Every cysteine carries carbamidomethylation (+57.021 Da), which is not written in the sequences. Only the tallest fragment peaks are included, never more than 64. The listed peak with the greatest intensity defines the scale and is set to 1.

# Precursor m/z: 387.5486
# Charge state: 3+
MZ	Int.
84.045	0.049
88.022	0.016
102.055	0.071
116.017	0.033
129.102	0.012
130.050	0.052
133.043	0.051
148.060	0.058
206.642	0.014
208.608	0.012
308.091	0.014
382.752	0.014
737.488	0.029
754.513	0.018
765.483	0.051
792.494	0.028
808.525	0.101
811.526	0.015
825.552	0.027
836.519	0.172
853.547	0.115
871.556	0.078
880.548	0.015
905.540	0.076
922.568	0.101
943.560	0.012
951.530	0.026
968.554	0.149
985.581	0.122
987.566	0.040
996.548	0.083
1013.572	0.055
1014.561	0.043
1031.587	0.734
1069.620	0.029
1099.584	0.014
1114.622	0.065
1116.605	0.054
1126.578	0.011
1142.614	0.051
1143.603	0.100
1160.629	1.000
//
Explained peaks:
immonium E-H2O	84.045
immonium E	102.055
y_1-H2O	130.050
immonium C(cam)	133.043
y_1	148.060
b_3++	206.642
y_2	308.091
b_6-H2O++	382.752
b_6-NH3	765.483
a_7	825.552
b_7-NH3	836.519
b_7	853.547
a_8	985.581
b_8-NH3	996.548
b_8	1013.572
precursor	1160.629
Match: VRRLRTACE
Confidence: likely, 80%

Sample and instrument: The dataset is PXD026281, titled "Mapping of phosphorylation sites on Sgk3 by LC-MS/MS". The sample comes from Homo sapiens. The sample: strain: HEK 293T cells (expression host); material: purified recombinant Sgk3 protein; extract: GluC digest. The protease here was Glu-C. Recorded on Q Exactive. Fragment peaks have been charge-reduced to 1+ wherever their charge could be determined.